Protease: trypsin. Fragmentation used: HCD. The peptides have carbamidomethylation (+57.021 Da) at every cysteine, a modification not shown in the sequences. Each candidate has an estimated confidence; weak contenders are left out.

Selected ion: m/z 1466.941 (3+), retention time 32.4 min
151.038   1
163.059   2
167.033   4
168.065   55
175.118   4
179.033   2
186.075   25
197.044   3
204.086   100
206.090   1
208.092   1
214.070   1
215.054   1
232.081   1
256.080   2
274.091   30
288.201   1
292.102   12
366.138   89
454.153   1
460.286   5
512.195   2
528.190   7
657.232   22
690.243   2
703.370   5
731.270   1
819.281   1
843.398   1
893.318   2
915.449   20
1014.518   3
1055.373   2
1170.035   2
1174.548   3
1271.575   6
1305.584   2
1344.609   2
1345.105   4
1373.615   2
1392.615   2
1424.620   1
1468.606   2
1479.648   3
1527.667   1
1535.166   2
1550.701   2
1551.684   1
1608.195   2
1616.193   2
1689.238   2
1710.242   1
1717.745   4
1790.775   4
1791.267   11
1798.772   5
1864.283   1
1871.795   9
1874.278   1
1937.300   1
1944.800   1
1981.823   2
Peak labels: 175.118: y1; 288.201: y2; 460.286: y4; 703.370: y6; 915.449: y8; 1014.518: y9; 1174.548: y10; 1305.584: y11; 1392.615: y12; 1479.648: y13; 1424.620: b13; 843.398: b8-NH3; 168.065: HexNAc-2H2O oxonium; 186.075: HexNAc-H2O oxonium; 204.086: HexNAc oxonium; 274.091: NeuAc-H2O oxonium; 292.102: NeuAc oxonium; 366.138: HexHexNAc oxonium; 512.195: HexHexNAcFuc oxonium; 528.190: Hex2HexNAc oxonium; 657.232: HexHexNAcNeuAc oxonium; 1170.035: Y0^2+; 1271.575: Y1^2+; 1344.609: Y1+Fuc^2+; 1535.166: Y4^2+; 1616.193: Y5^2+; 1345.105: Y1+Fuc^2+ isotope
Ranking:
1. GLTFQQN[Glycan:HexNAc4Hex5Fuc1NeuAc1]ASSMCVPDQDTAIR [good]
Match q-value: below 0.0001